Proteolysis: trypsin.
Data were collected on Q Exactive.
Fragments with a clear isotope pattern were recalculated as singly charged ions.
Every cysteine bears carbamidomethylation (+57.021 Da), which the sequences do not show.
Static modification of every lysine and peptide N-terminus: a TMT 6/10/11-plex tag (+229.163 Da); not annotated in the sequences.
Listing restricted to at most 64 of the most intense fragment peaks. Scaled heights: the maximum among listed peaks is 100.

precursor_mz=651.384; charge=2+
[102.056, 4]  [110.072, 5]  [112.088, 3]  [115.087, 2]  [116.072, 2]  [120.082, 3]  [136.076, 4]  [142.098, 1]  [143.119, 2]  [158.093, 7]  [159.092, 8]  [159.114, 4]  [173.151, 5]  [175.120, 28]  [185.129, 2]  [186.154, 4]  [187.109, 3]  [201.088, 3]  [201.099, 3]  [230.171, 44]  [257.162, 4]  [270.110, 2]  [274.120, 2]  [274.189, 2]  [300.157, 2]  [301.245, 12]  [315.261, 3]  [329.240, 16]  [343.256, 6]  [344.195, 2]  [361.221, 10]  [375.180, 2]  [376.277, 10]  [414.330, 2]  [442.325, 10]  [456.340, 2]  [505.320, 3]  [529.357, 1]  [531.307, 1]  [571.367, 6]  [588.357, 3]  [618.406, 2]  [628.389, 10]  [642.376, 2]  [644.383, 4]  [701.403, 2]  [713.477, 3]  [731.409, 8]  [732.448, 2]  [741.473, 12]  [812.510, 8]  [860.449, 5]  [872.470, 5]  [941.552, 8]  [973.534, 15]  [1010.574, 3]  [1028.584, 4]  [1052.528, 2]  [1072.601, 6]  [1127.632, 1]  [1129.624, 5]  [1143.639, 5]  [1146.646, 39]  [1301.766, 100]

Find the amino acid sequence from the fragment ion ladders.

Charge 2+ and m/z 651.384 put the neutral mass of the precursor at 1300.753 Da.

y ions in order from the C-terminus, measured from water plus a proton (19.018):
y1 175.120: +156.102 = R
y2 274.189: +99.069 = V
y3 361.221: +87.032 = S
y? 731.409: +370.188 = a gap of unknown composition
y? 860.449: +129.040 = E
y? 973.534: +113.085 = L/I
End of the y ladder to MH+: 328.23 = V with the terminal +229.16

b ions read from the N-terminal end; the starting point is a proton (1.007):
b1 329.240: +328.233 = V with the terminal +229.16
b2 442.325: +113.085 = L/I
b3 571.367: +129.042 = E
b4 628.389: +57.022 = G
b5 741.473: +113.084 = L/I
b6 812.510: +71.037 = A
b7 941.552: +129.042 = E
b8 1028.584: +87.032 = S
What remains between the final b ion and the whole peptide (MH+, less water)? 255.17 = a gap that may be R + V (this step gives no order)

VLEGLAESVR is the matched peptide, and its calculated mass is 1300.755 Da. The steps do not tell L from I, so the letters chosen there are not shown by the ladders.

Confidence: confident, 99%
Ions assigned:
mz,ion
102.06,imm E
112.09,imm R-NH3
158.09,y1-NH3+
175.12,y1+
230.17,cleaved tag
257.16,y2-NH3+
274.19,y2+
300.16,internal-LEG
301.25,a1+
329.24,b1+
344.20,y3-NH3+
361.22,y3+
414.33,a2+
442.33,b2+
571.37,b3+
628.39,b4+
642.38,precursor-H2O++
713.48,a5+
731.41,y7+
741.47,b5+
812.51,b6+
860.45,y8+
941.55,b7+
973.53,y9+
1010.57,b8-H2O+
1028.58,b8+
1301.77,precursor+